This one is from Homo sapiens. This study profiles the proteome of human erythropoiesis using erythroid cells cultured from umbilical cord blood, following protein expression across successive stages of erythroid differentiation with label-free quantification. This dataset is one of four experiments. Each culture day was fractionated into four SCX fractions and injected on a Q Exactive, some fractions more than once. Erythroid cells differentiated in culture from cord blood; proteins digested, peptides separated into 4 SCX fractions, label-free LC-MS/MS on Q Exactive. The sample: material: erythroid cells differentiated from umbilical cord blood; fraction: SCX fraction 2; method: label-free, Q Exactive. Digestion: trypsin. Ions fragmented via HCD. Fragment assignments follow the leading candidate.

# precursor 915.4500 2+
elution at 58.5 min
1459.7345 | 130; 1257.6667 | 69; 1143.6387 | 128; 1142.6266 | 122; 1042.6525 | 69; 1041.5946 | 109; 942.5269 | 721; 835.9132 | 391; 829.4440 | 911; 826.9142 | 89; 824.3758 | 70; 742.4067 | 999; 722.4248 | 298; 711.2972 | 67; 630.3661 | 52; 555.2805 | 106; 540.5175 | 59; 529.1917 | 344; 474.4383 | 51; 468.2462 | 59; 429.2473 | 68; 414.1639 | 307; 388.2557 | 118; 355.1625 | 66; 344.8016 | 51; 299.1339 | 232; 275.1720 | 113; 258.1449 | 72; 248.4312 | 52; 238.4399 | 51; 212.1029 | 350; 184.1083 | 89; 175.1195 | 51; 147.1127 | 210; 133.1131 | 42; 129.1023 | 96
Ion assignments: 147.1127 (y1 +K) | 275.1720 (y2 +Q) | 388.2557 (y3 +L) | 742.4067 (y6 +PQE) | 829.4440 (y7 +S) | 942.5269 (y8 +L) | 1041.5946 (y9 +V) | 1142.6266 (y10 +T) | 1257.6667 (y11 +D) | 1459.7345 (y13 +SD) | 835.9132 (y15++ +PN) | 129.1023 (y1-H2O) | 258.1449 (y2-NH3) | 826.9142 (y15-H2O++) | 184.1083 (internal-PN-CO) | 212.1029 (internal-PN) | 299.1339 (internal-SPN) | 355.1625 (internal-PQE) | 414.1639 (internal-PNSD) | 468.2462 (internal-PQEL) | 529.1917 (internal-PNSDD) | 1143.6387 (y10 iso1)
Ranking:
#1 ASPNSDDTVLSPQELQK selected as M+1, probability 0.90
Modified residues: none
Molecular formula: C76H125N21O31
Explained intensity: 84%
Bond coverage: 11 of 16
Protein: Armadillo repeat-containing X-linked protein 3 (ARMCX3, Q9UH62)
Taxon: Homo sapiens
Precursor neutral mass: 1828.885 Da (M+1 peak)
Stretches of unproven order: A1-S2, P3-N4, S5-D6, P12-E14